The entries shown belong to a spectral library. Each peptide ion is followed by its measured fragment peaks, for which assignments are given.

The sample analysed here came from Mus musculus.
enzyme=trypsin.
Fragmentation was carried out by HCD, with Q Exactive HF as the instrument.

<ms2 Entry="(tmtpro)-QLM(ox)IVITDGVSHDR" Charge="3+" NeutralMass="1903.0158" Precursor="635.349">
<mz>101.072 110.072 120.082 136.076 159.092 175.120 185.166 225.099 230.171 273.683 294.694 302.158 302.833 305.215 311.163 340.126 347.201 357.747 366.188 389.216 403.214 407.282 420.243 424.728 433.275 451.322 460.254 484.745 497.213 513.258 514.240 534.287 546.360 567.312 569.798 572.286 588.382 600.280 613.308 621.319 629.398 640.366 650.351 668.362 670.330 689.360 693.397 701.467 742.483 749.379 778.487 785.358 806.482 830.509 841.552 848.448 886.406 905.551 948.442 961.533 981.480 999.491 1098.559 1134.519</mz>
<intensity>2.8 100.0 6.3 4.9 32.2 35.2 7.5 7.7 5.9 12.4 9.6 5.0 4.2 7.9 2.8 2.8 29.2 7.3 6.6 5.5 7.4 4.6 11.1 5.8 32.3 30.4 7.9 5.5 4.6 11.7 13.5 9.6 62.3 10.6 4.8 5.2 21.1 4.6 5.6 8.5 20.5 4.8 5.7 20.3 47.3 18.9 73.0 6.7 9.1 35.5 5.5 18.0 23.0 6.4 6.5 26.6 36.4 8.0 19.3 14.1 4.3 34.9 10.7 10.9</intensity>
<annotation>"Imm-Q" "Imm-H" "" "" "" "y1" "" "internal SH" "" "" "" "" "" "tag ion" "" "internal SHD" "" "" "" "" "" "" "" "" "b1" "" "" "" "y4-NH3" "" "y4" "" "b2" "" "" "" "" "" "y5" "" "b3-CH4SO" "" "" "" "y6" "" "b3" "" "b4-CH4SO" "" "a4" "y7" "b4" "" "b5-CH4SO" "" "y8" "b5" "" "" "y9-H2O" "y9" "y10" ""</annotation>
</ms2>
Match probability: 99%